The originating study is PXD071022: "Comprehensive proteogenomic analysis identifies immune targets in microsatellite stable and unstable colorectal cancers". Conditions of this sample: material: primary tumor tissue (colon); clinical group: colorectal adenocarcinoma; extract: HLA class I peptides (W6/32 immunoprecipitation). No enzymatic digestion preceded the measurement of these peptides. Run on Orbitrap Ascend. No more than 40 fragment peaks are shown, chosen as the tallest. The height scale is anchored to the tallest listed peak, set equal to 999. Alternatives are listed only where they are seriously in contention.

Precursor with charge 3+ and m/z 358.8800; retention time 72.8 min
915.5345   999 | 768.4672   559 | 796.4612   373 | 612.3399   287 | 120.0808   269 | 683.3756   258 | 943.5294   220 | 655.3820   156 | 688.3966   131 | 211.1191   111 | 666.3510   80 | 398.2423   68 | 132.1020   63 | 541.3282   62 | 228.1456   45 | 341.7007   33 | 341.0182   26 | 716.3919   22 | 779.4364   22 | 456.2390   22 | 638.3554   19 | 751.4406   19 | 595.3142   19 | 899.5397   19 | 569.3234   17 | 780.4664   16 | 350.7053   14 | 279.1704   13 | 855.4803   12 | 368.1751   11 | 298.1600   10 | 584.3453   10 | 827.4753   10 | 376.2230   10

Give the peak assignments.
F immonium 120.08
y1+ 132.10
b2-NH3+ 211.12
b2+ 228.15
y2+ 279.17
b5-NH3++ 298.16
b4+ 456.24
internal PMRAI 569.32
a5+ 584.35
b5-NH3+ 595.31
b5+ 612.34
a6+ 655.38
b6-NH3+ 666.35
b6+ 683.38
internal PMRAIF 716.39
a7+ 768.47
b7-NH3+ 779.44
b7+ 796.46
a8+ 915.53
b8+ 943.53

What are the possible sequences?
#1 ARPMRAIFL, probability 99%

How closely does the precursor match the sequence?
The mass error is +1.3 ppm, as the calculated m/z is 358.8795.

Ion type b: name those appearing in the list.
b2, b4, b5, b6, b7 and b8.